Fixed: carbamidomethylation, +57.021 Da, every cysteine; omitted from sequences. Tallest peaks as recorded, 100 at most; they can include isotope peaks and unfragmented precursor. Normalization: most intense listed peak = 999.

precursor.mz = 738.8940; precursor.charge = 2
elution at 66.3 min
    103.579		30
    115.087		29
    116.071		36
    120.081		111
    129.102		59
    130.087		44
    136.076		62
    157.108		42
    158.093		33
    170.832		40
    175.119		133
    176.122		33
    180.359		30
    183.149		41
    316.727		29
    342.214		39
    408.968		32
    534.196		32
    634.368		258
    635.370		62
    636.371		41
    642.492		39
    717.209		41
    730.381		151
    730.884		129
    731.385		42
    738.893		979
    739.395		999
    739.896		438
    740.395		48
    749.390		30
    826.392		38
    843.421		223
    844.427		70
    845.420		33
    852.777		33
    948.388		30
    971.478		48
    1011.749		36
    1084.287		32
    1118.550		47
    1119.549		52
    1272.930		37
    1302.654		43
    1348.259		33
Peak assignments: 175.119 is y1, 634.368 is y6, 749.390 is y7, 843.421 is b7, 971.478 is b9, 1118.550 is b10, 1302.654 is b12, 157.108 is y1-H2O, 158.093 is y1-NH3, 342.214 is y3-NH3, 826.392 is b7-NH3, 730.381 is parent-NH3^2, 738.893 is parent^2, 120.081 is imm. F, 176.122 is y1 13C, 635.370 is y6 13C, 636.371 is y6 13C2, 730.884 is parent-NH3^2 13C, 731.385 is parent-NH3^2 13C2, 739.395 is parent^2 13C, 739.896 is parent^2 13C2, 740.395 is parent^2 13C3, 844.427 is b7 13C, 1119.549 is b10 13C
Top hit: RISEIEDGAFLAR
ID confidence: 0.90
Mods: none
Formula: C64H105N19O21
Error: +0.1 ppm
Intensity explained: 84%
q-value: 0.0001

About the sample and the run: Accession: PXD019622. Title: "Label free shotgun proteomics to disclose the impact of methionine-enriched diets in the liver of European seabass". Taxon: Dicentrarchus labrax. Sample details: material: liver; time: 85 days of feeding. Proteins were cut into peptides with trypsin. The instrument used was Q Exactive.